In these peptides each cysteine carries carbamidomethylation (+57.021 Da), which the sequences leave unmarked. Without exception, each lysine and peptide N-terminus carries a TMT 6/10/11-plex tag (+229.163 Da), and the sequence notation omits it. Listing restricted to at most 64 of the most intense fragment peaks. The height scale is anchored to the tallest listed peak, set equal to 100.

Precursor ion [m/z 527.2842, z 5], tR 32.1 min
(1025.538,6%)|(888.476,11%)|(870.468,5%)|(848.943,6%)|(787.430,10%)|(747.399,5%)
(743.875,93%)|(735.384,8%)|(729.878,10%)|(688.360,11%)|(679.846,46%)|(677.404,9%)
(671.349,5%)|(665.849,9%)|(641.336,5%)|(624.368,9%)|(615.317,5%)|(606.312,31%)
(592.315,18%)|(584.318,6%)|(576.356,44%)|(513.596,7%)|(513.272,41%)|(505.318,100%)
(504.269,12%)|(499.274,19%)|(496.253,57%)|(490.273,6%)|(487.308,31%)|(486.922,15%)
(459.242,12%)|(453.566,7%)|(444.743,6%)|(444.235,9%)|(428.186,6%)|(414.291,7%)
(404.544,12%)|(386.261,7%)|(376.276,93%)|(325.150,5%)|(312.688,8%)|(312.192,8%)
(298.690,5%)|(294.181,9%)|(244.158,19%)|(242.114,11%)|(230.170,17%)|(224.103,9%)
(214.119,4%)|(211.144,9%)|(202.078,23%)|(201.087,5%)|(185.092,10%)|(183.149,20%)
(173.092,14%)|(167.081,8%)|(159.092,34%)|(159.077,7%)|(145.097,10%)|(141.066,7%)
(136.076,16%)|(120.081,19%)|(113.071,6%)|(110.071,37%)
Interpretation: GVTHYTHWFQPLTGTTAEK
Chance of being right: 0.99
Elemental formula: C116[13C]8H184N28[15N]2O33; Calculated mass: 2631.3851 Da; Mass error: -0.2 ppm; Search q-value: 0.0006
Peak labels: 376.276: y1, 505.318: y2, 576.356: y3, 677.404: y4, 386.261: b2, 487.308: b3, 624.368: b4, 312.688: b4^2, 787.430: b5, 888.476: b6, 444.743: b6^2, 1025.538: b7, 513.272: b7^2, 606.312: b8^2, 404.544: b8^3, 679.846: b9^2, 453.566: b9^3, 743.875: b10^2, 496.253: b10^3, 848.943: b12^2, 244.158: y2-18^2, 870.468: b6-18, 504.269: b7-18^2, 141.066: TG-18 internal, 145.097: TA-28 internal, 159.077: TG internal, 173.092: TA internal, 183.149: PL-28 internal, 201.087: AE internal, 211.144: PL internal, 294.181: PLT-18 internal, 312.192: PLT internal, 110.071: imm. H, 120.081: imm. F, 136.076: imm. Y, 159.092: imm. W, 230.170: cleaved tag

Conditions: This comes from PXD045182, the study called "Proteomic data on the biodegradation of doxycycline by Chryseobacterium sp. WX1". Species sampled: Chryseobacterium sp. P567. Conditions of this sample: strain: WX1; material: cells; time: 24 h; medium: doxycycline degradation medium. The protease used was trypsin. The fragmentation method was HCD, and the measurements were made on Orbitrap Exploris 480.